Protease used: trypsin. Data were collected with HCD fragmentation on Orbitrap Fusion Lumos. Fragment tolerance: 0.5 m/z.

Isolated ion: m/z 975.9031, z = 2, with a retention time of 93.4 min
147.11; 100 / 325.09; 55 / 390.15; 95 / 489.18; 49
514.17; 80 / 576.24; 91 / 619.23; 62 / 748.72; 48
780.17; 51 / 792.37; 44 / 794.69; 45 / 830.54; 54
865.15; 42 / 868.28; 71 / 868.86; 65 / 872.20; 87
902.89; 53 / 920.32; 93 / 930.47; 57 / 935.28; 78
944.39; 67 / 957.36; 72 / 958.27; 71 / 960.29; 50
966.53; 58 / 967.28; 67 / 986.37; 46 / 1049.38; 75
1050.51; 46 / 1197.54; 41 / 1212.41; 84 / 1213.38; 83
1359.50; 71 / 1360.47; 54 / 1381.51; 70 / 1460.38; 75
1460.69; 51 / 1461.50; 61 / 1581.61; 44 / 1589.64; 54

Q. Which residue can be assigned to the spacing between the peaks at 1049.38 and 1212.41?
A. Between the peaks lies a gap of 163.03, matching tyrosine (Y), for which the residue mass is 163.06.

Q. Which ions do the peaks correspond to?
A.
| m/z | ion |
|---|---|
| 147.11 | y1 +K |
| 390.15 | y3 +GW |
| 576.24 | y4 +W |
| 792.37 | y6 +SE |
| 920.32 | y7 +Q |
| 1049.38 | y8 +E |
| 1212.41 | y9 +Y |
| 1359.50 | y10 +M[Oxidation] |
| 1460.38 | y11 +T |
| 794.69 | y12^2 +Q |
| 868.28 | y13^2 +M[Oxidation] |
| 966.53 | precursor-18^2 |
| 1050.51 | y8 iso1 |
| 1360.47 | y10 iso1 |

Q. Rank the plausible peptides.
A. TNM[Oxidation]QTM[Oxidation]YEQSEWGWK
Estimated confidence: very strong

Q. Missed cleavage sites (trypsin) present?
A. Missed sites: 0.

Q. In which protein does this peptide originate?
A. N-alpha-acetyltransferase 40 (Naa40, Q8VE10), residues 79 to 93.

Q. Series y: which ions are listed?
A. y1, y3, y4, y6, y7, y8, y9, y10, y11, y12 and y13.

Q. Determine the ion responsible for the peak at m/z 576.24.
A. mz=576.24; ion=y4; description=the last 4 residues (WGWK), charge 1+